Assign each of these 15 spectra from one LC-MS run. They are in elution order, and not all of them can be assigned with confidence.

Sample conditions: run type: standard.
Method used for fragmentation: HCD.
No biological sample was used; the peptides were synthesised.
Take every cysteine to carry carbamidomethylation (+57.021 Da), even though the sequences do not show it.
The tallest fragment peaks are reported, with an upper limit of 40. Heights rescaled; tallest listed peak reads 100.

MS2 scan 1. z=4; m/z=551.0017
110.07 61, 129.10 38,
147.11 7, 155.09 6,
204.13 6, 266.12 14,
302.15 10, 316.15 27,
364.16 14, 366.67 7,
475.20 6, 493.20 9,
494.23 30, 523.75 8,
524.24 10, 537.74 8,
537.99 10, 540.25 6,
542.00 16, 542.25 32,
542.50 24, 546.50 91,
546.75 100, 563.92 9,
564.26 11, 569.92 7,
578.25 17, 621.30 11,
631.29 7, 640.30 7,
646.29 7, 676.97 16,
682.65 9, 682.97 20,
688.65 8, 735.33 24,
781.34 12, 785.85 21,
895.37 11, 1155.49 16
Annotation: 147.11 (y1+) | 204.13 (y2+) | 364.16 (y3+) | 493.20 (y4+) | 621.30 (y5+) | 781.34 (y6+) | 895.37 (y7+) | 1155.49 (y9+) | 578.25 (y9++) | 735.33 (y12++) | 785.85 (y13++) | 524.24 (y13+++) | 569.92 (y14+++) | 688.65 (y17+++) | 266.12 (b2+) | 494.23 (b4+) | 631.29 (b5+) | 316.15 (b5++) | 366.67 (b6++) | 523.75 (b9++) | 129.10 (y1-H2O+) | 475.20 (y4-H2O+) | 302.15 (y5-H2O++) | 546.50 (precursor-H2O++++) | 546.75 (precursor-NH3++++) | 110.07 (imm H)
Top candidate: HQIDHTGEKPYNCKECGK 0.99
Precursor mass error: -0.6 ppm

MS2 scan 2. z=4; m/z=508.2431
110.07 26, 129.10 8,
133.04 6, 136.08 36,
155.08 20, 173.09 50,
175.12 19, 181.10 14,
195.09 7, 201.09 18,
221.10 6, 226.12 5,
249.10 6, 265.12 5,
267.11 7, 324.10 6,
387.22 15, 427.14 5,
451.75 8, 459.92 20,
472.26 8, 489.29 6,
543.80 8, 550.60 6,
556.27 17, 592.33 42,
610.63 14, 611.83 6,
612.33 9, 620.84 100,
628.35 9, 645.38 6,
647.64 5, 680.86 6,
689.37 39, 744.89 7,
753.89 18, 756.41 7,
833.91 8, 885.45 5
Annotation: 175.12 (y1+) | 489.29 (y4+) | 645.38 (y6+) | 387.22 (y7++) | 451.75 (y8++) | 543.80 (y10++) | 592.33 (y11++) | 620.84 (y12++) | 689.37 (y13++) | 459.92 (y13+++) | 753.89 (y14++) | 833.91 (y15++) | 556.27 (y15+++) | 610.63 (y16+++) | 201.09 (b2+) | 472.26 (y4-NH3+) | 628.35 (y6-NH3+) | 756.41 (y7-NH3+) | 885.45 (y8-NH3+) | 611.83 (y12-H2O++) | 612.33 (y12-NH3++) | 680.86 (y13-NH3++) | 744.89 (y14-H2O++) | 173.09 (a2+) | 155.08 (internal GP) | 195.09 (internal HG) | 226.12 (internal GPA) | 249.10 (internal EH-H2O) | 267.11 (internal EH) | 427.14 (internal CEH) | 110.07 (imm H) | 133.04 (imm C(cam)) | 136.08 (imm Y)
Top candidate: AEYCEHGPALEQGVASRR 0.99
Precursor mass error: -0.1 ppm

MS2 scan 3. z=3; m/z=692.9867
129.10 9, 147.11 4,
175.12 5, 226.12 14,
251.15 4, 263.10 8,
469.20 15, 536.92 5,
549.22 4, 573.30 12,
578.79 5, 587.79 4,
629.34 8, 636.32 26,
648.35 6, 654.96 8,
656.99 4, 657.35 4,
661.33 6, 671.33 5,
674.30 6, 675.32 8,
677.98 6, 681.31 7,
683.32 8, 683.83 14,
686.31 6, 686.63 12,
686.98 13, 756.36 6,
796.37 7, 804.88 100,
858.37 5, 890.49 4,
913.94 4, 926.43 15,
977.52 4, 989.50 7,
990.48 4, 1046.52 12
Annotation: 175.12 (y1+) | 756.36 (y12++) | 804.88 (y13++) | 926.43 (y16++) | 226.12 (b2+) | 469.20 (b5+) | 796.37 (y13-NH3++) | 686.98 (precursor-H2O+++)
Top candidate: PQAGDPPHECPVCGRPFR 0.60

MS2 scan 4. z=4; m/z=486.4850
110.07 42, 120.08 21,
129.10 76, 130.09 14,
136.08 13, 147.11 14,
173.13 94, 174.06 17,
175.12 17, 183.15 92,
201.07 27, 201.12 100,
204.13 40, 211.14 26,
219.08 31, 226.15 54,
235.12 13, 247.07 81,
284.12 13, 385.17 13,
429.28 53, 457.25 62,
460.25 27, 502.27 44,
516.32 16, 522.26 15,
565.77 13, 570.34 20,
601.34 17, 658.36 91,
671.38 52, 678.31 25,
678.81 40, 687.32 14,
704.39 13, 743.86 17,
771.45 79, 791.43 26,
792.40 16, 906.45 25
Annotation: 147.11 (y1+) | 204.13 (y2+) | 429.28 (y4+) | 516.32 (y5+) | 704.39 (y7+) | 791.43 (y8+) | 906.45 (y9+) | 522.26 (y10++) | 565.77 (y11++) | 687.32 (y13++) | 743.86 (y14++) | 247.07 (b2+) | 129.10 (y1-H2O+) | 130.09 (y1-NH3+) | 678.31 (y13-H2O++) | 678.81 (y13-NH3++) | 219.08 (a2+) | 110.07 (imm H)
Top candidate: MDLPIQDSHDSSTSPKGK 0.99
Precursor mass error: +0.4 ppm

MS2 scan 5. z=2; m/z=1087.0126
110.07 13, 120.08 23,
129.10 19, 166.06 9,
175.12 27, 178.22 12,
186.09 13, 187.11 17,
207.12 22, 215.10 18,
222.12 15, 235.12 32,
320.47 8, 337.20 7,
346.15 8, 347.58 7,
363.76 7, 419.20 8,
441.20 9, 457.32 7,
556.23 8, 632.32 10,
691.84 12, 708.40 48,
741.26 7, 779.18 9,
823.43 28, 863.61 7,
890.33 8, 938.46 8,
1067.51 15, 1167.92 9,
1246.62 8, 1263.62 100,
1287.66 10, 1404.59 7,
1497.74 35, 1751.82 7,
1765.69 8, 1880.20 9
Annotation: 175.12 (y1+) | 708.40 (y5+) | 823.43 (y6+) | 938.46 (y7+) | 1067.51 (y8+) | 1263.62 (y10+) | 632.32 (y10++) | 1497.74 (y12+) | 215.10 (b2+) | 419.20 (b4+) | 1246.62 (y10-NH3+) | 691.84 (y11-H2O++) | 187.11 (a2+) | 186.09 (internal GQ) | 207.12 (internal PH-CO) | 235.12 (internal PH) | 441.20 (internal PVED) | 110.07 (imm H) | 120.08 (imm F)
Top candidate: DVFGQEPHPVEDDLYKER 0.99
Precursor mass error: -0.8 ppm

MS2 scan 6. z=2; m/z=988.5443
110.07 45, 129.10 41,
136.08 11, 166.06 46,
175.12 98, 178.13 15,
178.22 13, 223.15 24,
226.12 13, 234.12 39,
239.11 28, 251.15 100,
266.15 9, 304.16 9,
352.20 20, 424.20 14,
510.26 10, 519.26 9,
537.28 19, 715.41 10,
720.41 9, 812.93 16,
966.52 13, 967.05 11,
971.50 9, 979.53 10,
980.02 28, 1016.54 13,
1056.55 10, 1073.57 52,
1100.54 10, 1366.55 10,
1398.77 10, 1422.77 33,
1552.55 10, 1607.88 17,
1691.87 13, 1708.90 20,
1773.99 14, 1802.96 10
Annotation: 175.12 (y1+) | 304.16 (y2+) | 715.41 (y6+) | 1016.54 (y9+) | 1073.57 (y10+) | 720.41 (y13++) | 812.93 (y15++) | 251.15 (b2+) | 352.20 (b3+) | 537.28 (b5+) | 1056.55 (y10-NH3+) | 1422.77 (y13-NH3+) | 1607.88 (y15-NH3+) | 1708.90 (y16-NH3+) | 519.26 (b5-H2O+) | 223.15 (a2+) | 979.53 (precursor-H2O++) | 980.02 (precursor-NH3++) | 226.12 (internal QP) | 239.11 (internal HT) | 424.20 (internal HTGQ) | 110.07 (imm H)
Top candidate: IHTGQPLRGPGFGLQLER 0.90
Precursor mass error: -0.6 ppm

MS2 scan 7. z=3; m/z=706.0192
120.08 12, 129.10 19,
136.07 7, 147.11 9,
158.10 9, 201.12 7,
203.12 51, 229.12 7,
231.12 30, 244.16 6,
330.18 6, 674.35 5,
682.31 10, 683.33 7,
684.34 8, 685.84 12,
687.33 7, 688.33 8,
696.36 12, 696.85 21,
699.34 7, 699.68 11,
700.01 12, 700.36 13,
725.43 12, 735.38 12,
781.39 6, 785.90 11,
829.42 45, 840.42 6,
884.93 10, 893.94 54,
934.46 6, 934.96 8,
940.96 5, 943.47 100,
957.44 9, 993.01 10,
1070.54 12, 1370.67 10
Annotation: 147.11 (y1+) | 696.36 (y5+) | 957.44 (y7+) | 1070.54 (y8+) | 1370.67 (y11+) | 685.84 (y11++) | 735.38 (y12++) | 785.90 (y13++) | 829.42 (y14++) | 893.94 (y15++) | 943.47 (y16++) | 993.01 (y17++) | 231.12 (b2+) | 330.18 (b3+) | 129.10 (y1-H2O+) | 884.93 (y15-H2O++) | 934.46 (y16-H2O++) | 934.96 (y16-NH3++) | 203.12 (a2+) | 700.01 (precursor-H2O+++) | 201.12 (internal TV) | 229.12 (internal VE) | 136.07 (imm Y)
Top candidate: MVVESTVNSVICTRTYEK 0.99
Precursor mass error: +0.8 ppm

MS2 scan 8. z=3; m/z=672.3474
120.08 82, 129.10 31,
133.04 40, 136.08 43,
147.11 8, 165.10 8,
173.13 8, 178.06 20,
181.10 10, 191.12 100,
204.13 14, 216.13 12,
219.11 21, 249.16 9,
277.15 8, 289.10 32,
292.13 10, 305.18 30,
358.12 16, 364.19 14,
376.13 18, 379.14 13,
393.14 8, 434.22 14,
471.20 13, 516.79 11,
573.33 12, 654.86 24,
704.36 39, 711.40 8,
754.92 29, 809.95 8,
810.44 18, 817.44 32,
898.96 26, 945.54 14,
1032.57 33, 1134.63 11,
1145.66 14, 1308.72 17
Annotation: 147.11 (y1+) | 204.13 (y2+) | 305.18 (y3+) | 434.22 (y4+) | 704.36 (y7+) | 817.44 (y8+) | 945.54 (y9+) | 1032.57 (y10+) | 516.79 (y10++) | 1145.66 (y11+) | 573.33 (y11++) | 1308.72 (y12+) | 654.86 (y12++) | 711.40 (y13++) | 754.92 (y14++) | 898.96 (y16++) | 219.11 (b2+) | 379.14 (b3+) | 129.10 (y1-H2O+) | 809.95 (y15-H2O++) | 810.44 (y15-NH3++) | 191.12 (a2+) | 216.13 (internal SK) | 249.16 (internal IY-CO) | 277.15 (internal IY) | 289.10 (internal CQ) | 358.12 (internal CQS-H2O) | 364.19 (internal SIY) | 376.13 (internal CQS) | 120.08 (imm F) | 133.04 (imm C(cam)) | 136.08 (imm Y)
Top candidate: AFCQSIYLSKLGNVETGK 0.99
Precursor mass error: +0.5 ppm

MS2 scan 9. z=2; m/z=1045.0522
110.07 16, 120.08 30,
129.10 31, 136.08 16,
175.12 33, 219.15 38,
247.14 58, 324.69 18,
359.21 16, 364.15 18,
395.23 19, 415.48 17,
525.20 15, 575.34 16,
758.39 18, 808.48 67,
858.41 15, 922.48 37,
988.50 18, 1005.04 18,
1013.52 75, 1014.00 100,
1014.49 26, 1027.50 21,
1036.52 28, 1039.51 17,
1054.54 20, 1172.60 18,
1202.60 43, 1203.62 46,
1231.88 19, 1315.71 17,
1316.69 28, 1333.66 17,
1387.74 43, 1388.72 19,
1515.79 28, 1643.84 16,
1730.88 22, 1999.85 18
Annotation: 808.48 (y7+) | 1202.60 (y10+) | 1315.71 (y11+) | 247.14 (b2+) | 758.39 (b13++) | 129.10 (y1-H2O+) | 219.15 (a2+) | 1036.52 (precursor-NH3++) | 110.07 (imm H) | 120.08 (imm F)
Top candidate: FVLSQQALSCFPHTRLGK 0.90
Precursor mass error: -1.9 ppm

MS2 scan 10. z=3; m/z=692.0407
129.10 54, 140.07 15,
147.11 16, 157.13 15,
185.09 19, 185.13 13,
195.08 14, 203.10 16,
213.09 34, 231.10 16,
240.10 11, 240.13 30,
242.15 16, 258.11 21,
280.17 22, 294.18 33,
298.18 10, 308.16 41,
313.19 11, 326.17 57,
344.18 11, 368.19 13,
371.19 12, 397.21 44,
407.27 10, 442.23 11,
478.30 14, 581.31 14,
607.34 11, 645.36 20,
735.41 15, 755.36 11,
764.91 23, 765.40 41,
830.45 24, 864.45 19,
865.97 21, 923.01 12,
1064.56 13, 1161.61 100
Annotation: 147.11 (y1+) | 294.18 (y2+) | 407.27 (y3+) | 478.30 (y4+) | 607.34 (y5+) | 735.41 (y6+) | 864.45 (y7+) | 1064.56 (y9+) | 1161.61 (y10+) | 581.31 (y10++) | 645.36 (y11++) | 830.45 (y14++) | 865.97 (y15++) | 231.10 (b2+) | 344.18 (b3+) | 129.10 (y1-H2O+) | 764.91 (y13-H2O++) | 765.40 (y13-NH3++) | 213.09 (b2-H2O+) | 326.17 (b3-H2O+) | 397.21 (b4-H2O+) | 203.10 (a2+) | 157.13 (internal LA-CO) | 185.09 (internal PS) | 185.13 (internal LA) | 240.10 (internal QE-H2O) | 242.15 (internal LQ) | 258.11 (internal QE) | 280.17 (internal PSI-H2O) | 298.18 (internal PSI) | 313.19 (internal ALQ) | 371.19 (internal LQE) | 442.23 (internal ALQE)
Top candidate: ETLALQEKPSIEQEALFK 0.99
Precursor mass error: +0.4 ppm

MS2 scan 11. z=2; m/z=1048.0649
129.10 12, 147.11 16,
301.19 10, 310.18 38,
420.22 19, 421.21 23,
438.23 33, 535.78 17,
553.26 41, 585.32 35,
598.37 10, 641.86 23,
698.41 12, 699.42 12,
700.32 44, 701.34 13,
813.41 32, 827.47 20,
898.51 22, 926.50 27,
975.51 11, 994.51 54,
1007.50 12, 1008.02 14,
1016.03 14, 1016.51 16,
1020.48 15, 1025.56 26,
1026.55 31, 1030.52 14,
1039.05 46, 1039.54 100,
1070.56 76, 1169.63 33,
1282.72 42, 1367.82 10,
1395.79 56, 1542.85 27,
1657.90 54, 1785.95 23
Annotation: 147.11 (y1+) | 310.18 (y2+) | 438.23 (y3+) | 553.26 (y4+) | 700.32 (y5+) | 813.41 (y6+) | 926.50 (y7+) | 1025.56 (y8+) | 598.37 (b5+) | 699.42 (b6+) | 827.47 (b7+) | 898.51 (b8+) | 1070.56 (b10+) | 535.78 (b10++) | 1169.63 (b11+) | 585.32 (b11++) | 1282.72 (b12+) | 641.86 (b12++) | 1395.79 (b13+) | 698.41 (b13++) | 1542.85 (b14+) | 1657.90 (b15+) | 1785.95 (b16+) | 129.10 (y1-H2O+) | 420.22 (y3-H2O+) | 421.21 (y3-NH3+) | 1039.05 (precursor-H2O++) | 1039.54 (precursor-NH3++)
Top candidate: RQVTLTQAGDVLLFDQYK 0.99
Precursor mass error: +2.0 ppm

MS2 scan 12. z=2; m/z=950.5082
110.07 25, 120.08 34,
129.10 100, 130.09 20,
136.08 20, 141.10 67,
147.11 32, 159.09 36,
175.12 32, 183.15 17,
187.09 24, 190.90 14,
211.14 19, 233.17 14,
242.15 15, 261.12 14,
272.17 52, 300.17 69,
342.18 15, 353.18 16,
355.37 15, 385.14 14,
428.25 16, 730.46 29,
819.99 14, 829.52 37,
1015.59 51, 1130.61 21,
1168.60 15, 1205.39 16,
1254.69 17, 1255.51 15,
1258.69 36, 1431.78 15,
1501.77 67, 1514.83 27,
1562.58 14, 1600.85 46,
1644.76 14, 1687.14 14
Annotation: 147.11 (y1+) | 730.46 (y7+) | 829.52 (y8+) | 1015.59 (y10+) | 1258.69 (y12+) | 1501.77 (y15+) | 1600.85 (y16+) | 300.17 (b2+) | 129.10 (y1-H2O+) | 130.09 (y1-NH3+) | 272.17 (a2+) | 159.09 (imm W)
Top candidate: IWVGGEGWGEVGGLRLSK 0.90
Precursor mass error: +0.8 ppm

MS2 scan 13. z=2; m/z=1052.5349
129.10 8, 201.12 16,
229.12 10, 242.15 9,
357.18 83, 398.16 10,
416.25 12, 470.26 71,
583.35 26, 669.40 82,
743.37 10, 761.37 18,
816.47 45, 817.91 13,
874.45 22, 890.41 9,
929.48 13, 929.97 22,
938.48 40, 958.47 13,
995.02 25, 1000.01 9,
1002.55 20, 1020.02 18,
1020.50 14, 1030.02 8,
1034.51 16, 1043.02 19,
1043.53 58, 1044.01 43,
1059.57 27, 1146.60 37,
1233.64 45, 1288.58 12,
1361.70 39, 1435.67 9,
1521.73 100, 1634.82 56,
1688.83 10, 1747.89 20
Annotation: 416.25 (y4+) | 669.40 (y6+) | 816.47 (y7+) | 1002.55 (y8+) | 1059.57 (y9+) | 1146.60 (y10+) | 1233.64 (y11+) | 1361.70 (y12+) | 1521.73 (y13+) | 761.37 (y13++) | 1634.82 (y14+) | 817.91 (y14++) | 1747.89 (y15+) | 874.45 (y15++) | 938.48 (y16++) | 995.02 (y17++) | 229.12 (b2+) | 357.18 (b3+) | 470.26 (b4+) | 583.35 (b5+) | 743.37 (b6+) | 958.47 (b8+) | 1288.58 (b11+) | 1435.67 (b12+) | 1688.83 (b14+) | 129.10 (y1-H2O+) | 929.48 (y16-H2O++) | 929.97 (y16-NH3++) | 201.12 (a2+) | 1043.53 (precursor-H2O++) | 1044.01 (precursor-NH3++) | 242.15 (internal IQ)
Top candidate: DIQLLCQSSGWFPRPTAK 0.99
Precursor mass error: -0.9 ppm

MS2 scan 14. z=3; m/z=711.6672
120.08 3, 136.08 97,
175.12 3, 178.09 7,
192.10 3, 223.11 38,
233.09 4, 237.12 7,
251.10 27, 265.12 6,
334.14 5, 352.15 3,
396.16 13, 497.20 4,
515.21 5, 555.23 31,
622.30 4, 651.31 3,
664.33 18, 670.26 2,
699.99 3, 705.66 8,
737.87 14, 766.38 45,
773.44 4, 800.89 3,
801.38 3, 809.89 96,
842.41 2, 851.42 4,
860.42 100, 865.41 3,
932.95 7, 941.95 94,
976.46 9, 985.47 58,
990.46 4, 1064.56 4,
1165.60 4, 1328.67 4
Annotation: 175.12 (y1+) | 555.23 (y4+) | 670.26 (y5+) | 664.33 (y11++) | 737.87 (y12++) | 766.38 (y13++) | 809.89 (y14++) | 860.42 (y15++) | 941.95 (y16++) | 985.47 (y17++) | 251.10 (b2+) | 515.21 (b4+) | 800.89 (y14-H2O++) | 801.38 (y14-NH3++) | 851.42 (y15-H2O++) | 932.95 (y16-H2O++) | 976.46 (y17-H2O++) | 233.09 (b2-H2O+) | 396.16 (b3-H2O+) | 497.20 (b4-H2O+) | 223.11 (a2+) | 705.66 (precursor-H2O+++) | 237.12 (internal YT-CO) | 265.12 (internal YT) | 334.14 (internal SYT-H2O) | 352.15 (internal SYT) | 120.08 (imm F) | 136.08 (imm Y)
Top candidate: YSYTSGFGAFRILDCGYR 0.99
Precursor mass error: +0.6 ppm

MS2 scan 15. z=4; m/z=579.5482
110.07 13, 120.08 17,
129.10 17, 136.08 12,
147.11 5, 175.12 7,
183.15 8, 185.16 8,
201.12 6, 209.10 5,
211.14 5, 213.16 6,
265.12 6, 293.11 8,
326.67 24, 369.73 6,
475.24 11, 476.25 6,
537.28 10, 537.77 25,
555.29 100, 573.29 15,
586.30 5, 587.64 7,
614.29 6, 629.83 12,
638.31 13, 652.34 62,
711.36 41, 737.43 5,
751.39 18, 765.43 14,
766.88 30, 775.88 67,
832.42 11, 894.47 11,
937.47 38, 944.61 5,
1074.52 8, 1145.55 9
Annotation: 175.12 (y1+) | 475.24 (y3+) | 638.31 (y4+) | 751.39 (y5+) | 937.47 (y6+) | 1074.52 (y7+) | 537.77 (y7++) | 1145.55 (y8+) | 573.29 (y8++) | 629.83 (y9++) | 711.36 (y10++) | 775.88 (y11++) | 832.42 (y12++) | 587.64 (y13+++) | 555.29 (b5+) | 652.34 (b6+) | 326.67 (b6++) | 765.43 (b7+) | 894.47 (b8+) | 766.88 (y11-H2O++) | 120.08 (b2-NH3++) | 537.28 (b5-H2O+) | 737.43 (a7+) | 183.15 (internal PI-CO) | 209.10 (internal AH) | 211.14 (internal PI) | 265.12 (internal EY-CO) | 293.11 (internal EY) | 110.07 (imm H) | 136.08 (imm Y)
Top candidate: VRPSDPIEYLAHWLYHYR 0.99
Precursor mass error: -0.4 ppm